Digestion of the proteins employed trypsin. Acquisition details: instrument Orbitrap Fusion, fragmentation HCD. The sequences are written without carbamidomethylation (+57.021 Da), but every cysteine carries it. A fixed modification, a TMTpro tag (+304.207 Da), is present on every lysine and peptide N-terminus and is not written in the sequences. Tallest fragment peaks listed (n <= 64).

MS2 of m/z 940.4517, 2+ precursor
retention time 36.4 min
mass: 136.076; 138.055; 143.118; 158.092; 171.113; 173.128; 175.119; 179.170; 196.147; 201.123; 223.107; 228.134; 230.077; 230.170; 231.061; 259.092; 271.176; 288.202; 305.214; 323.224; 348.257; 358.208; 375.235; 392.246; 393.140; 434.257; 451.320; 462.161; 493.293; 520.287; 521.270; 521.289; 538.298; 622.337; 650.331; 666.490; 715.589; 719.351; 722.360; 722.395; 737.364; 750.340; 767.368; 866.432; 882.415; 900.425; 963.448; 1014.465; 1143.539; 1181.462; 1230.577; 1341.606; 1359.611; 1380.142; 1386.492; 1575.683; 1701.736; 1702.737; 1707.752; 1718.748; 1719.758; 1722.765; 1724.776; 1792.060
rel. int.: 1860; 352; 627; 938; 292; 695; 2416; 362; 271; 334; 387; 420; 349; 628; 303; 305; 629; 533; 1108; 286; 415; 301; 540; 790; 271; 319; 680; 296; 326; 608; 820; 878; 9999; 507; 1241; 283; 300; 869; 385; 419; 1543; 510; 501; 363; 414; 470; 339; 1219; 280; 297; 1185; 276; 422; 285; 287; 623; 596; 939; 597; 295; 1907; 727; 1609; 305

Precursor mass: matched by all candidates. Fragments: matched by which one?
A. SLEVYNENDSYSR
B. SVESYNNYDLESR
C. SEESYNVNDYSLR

The answer is SEESYNVNDYSLR, option C. b and y ions matched: 2 for A, 2 for B and 15 for C.

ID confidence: 0.99
Assigned peaks: 538.30 is y4, 175.12 is y1, 136.08 is Imm-Y, 737.36 is b4, 650.33 is b3, 1014.47 is b6, 1230.58 is y10, 305.21 is intact tag, 158.09 is y1-NH3, 521.29 is b2, 719.35 is b4-H2O, 521.27 is y4-NH3, 392.25 is b1, 173.13 is internal-SL-CO, 271.18 is y2-NH3, 1575.68 is b11-NH3, 520.29 is y4-H2O, 375.24 is y3, 288.20 is y2, 750.34 is y6-NH3, 622.34 is a3, 767.37 is y6, 900.43 is b5, 1359.61 is y11, 882.42 is b5-H2O, 866.43 is y7, 230.08 is internal-ND, 963.45 is y8-NH3, 201.12 is internal-SL, 493.29 is a2, 259.09 is internal-EE, 358.21 is y3-NH3, 1143.54 is y9, 1341.61 is y11-H2O, 393.14 is internal-NDY